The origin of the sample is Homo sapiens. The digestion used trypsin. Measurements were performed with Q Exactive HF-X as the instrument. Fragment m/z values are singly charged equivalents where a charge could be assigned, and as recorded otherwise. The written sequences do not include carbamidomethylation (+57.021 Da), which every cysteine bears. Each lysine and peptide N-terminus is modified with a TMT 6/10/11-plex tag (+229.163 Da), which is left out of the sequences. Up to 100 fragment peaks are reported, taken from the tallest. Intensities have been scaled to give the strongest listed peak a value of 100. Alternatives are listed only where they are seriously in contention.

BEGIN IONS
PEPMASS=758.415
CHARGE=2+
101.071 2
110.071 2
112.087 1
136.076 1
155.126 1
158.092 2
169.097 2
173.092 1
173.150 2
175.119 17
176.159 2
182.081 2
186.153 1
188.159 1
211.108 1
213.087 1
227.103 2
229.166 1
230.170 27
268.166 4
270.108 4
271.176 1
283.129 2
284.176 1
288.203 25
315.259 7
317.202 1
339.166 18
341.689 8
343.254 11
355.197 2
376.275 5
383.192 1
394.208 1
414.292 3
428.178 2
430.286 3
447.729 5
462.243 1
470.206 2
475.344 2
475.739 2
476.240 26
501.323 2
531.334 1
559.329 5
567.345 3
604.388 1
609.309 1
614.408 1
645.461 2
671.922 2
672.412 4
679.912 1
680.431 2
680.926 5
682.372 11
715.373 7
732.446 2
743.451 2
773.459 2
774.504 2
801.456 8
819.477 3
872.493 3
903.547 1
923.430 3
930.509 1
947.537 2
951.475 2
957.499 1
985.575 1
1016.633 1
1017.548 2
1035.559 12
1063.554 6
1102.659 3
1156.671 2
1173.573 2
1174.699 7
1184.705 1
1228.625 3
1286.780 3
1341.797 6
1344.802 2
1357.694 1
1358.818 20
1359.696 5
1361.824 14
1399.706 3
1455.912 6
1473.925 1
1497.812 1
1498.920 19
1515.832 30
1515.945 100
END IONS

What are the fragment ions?
175.119 is y1 +R | 288.203 is y2 +L | 715.373 is y7 | 957.499 is y9 +LE | 1173.573 is y11 +SE | 343.254 is b1 +L | 430.286 is b2 +S | 559.329 is b3 +E | 672.412 is b4 +L | 801.456 is b5 +E | 1228.625 is b10 | 158.092 is y1-NH3 | 271.176 is y2-NH3 | 315.259 is a1 | 531.334 is a3 | 773.459 is a5 | 112.087 is imm R-NH3 | 230.170 is intact tag

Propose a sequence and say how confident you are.
* LSELEPGTGDLR - 0.99

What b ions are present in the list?
b1, b2, b3, b4, b5 and b10.

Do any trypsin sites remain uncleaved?
None present.